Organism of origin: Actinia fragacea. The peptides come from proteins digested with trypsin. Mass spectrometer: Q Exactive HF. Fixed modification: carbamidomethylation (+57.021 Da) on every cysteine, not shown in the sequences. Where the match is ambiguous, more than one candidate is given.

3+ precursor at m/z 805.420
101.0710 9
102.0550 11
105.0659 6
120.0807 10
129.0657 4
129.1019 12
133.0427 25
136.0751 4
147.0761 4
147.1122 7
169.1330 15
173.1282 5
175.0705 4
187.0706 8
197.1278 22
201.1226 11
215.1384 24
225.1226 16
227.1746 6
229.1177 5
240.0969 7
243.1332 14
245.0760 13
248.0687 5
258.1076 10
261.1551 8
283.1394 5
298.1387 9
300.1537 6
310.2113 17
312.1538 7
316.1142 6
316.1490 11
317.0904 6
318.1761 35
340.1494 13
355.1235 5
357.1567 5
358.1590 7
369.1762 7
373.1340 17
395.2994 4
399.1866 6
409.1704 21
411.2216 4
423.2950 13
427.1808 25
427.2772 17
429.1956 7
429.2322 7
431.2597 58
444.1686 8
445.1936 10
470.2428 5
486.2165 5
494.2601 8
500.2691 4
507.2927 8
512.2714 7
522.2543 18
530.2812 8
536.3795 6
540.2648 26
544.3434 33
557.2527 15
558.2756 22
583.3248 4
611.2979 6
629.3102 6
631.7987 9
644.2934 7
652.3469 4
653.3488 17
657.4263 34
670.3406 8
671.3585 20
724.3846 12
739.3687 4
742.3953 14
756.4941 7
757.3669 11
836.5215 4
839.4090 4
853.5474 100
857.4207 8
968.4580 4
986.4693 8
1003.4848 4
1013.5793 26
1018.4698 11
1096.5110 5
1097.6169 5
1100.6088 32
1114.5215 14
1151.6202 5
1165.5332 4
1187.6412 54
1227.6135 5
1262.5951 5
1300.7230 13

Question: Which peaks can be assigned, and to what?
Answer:
* 147.1122 = y1 +K
* 261.1551 = y2 +N
* 318.1761 = y3 +G
* 431.2597 = y4 +L
* 544.3434 = y5 +I
* 657.4263 = y6 +L
* 756.4941 = y7 +V
* 853.5474 = y8 +P
* 427.2772 = y8^2+
* 1013.5793 = y9 +C
* 507.2927 = y9^2+
* 1100.6088 = y10 +S
* 1187.6412 = y11 +S
* 1300.7230 = y12 +L
* 243.1332 = b2 +EL
* 358.1590 = b3 +D
* 445.1936 = b4 +S
* 558.2756 = b5 +L
* 671.3585 = b6 +L
* 742.3953 = b7 +A
* 857.4207 = b8 +D
* 986.4693 = b9 +E
* 1114.5215 = b10 +Q
* 1227.6135 = b11 +L
* 129.1019 = y1-18
* 836.5215 = y8-17
* 225.1226 = b2-18
* 340.1494 = b3-18
* 427.1808 = b4-18
* 540.2648 = b5-18
* 653.3488 = b6-18
* 724.3846 = b7-18
* 839.4090 = b8-18
* 968.4580 = b9-18
* 1096.5110 = b10-18
* 102.0550 = a1
* 215.1384 = a2
* 530.2812 = a5
* 147.0761 = int(SS-28)
* 169.1330 = int(PV-28)
* 173.1282 = int(SL-28)
* 175.0705 = int(SS)
* 187.0706 = int(AD)
* 197.1278 = int(PV)
* 201.1226 = int(SL)
* 227.1746 = int(LL)
* 229.1177 = int(LD)
* 240.0969 = int(EQ-18)
* 245.0760 = int(DE)
* 248.0687 = int(SC)
* 258.1076 = int(EQ)
* 298.1387 = int(LDS-18)
* 300.1537 = int(LAD)
* 310.2113 = int(PVL)
* 316.1142 = int(ADE)
* 316.1490 = int(LDS)
* 355.1235 = int(DEQ-18)
* 357.1567 = int(CPV)
* 373.1340 = int(DEQ)
* 423.2950 = int(PVLI)
* 429.1956 = int(LADE)
* 429.2322 = int(LDSL)
* 444.1686 = int(ADEQ)
* 470.2428 = int(CPVL)
* 486.2165 = int(DEQL)
* 536.3795 = int(PVLIL)
* 101.0710 = Q immonium
* 133.0427 = C(cam) immonium

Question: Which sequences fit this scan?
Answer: ELDSLLADEQLSSCPVLILGNK
Chance of being right: 99%